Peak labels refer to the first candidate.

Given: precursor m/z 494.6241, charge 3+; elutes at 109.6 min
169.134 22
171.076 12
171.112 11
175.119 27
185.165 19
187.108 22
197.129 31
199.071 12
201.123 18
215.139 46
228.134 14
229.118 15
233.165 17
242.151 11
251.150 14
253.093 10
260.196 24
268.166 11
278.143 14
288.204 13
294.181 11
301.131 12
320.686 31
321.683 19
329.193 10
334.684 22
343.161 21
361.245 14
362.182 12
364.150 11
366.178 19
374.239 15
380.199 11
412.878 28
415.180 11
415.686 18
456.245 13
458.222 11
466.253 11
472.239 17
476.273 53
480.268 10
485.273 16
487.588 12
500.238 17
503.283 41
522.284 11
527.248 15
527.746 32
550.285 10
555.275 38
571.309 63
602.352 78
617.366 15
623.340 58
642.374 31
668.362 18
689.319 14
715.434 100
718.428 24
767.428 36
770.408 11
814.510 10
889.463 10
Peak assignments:
m/z 715.434: y6
m/z 602.352: y5
m/z 571.309: b5
m/z 503.283: y4
m/z 767.428: b7
m/z 260.196: y2
m/z 334.684: b6^2
m/z 343.161: internal-VEN
m/z 668.362: b6
m/z 472.239: internal-KDDL
m/z 485.273: y4-18
m/z 374.239: y3
m/z 456.245: internal-LVEN
m/z 458.222: b4
m/z 814.510: y7
Peptide: VKDDLPVLVENLK - 99%
Mods: none; Chemical formula: C67H116N16O21; Precursor mass error: +0.3 ppm; Explained intensity: 35%; Cleavages seen: 8 of 12; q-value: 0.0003; Species: Aquifex aeolicus; Residues the ladder does not order: V1-D4, L12-K13

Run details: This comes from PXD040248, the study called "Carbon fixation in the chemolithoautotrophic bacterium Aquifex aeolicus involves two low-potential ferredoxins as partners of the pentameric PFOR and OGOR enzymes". Organism(s): Aquifex aeolicus. Conditions of this sample: strain: VF5; material: cells; medium: SME mineral medium with thiosulfate under H2/CO2; time: late exponential phase; extract: total protein extract (5% SDS), S-Trap digestion. Protein cleavage by trypsin. Precursors were fragmented using HCD; instrument: Q Exactive.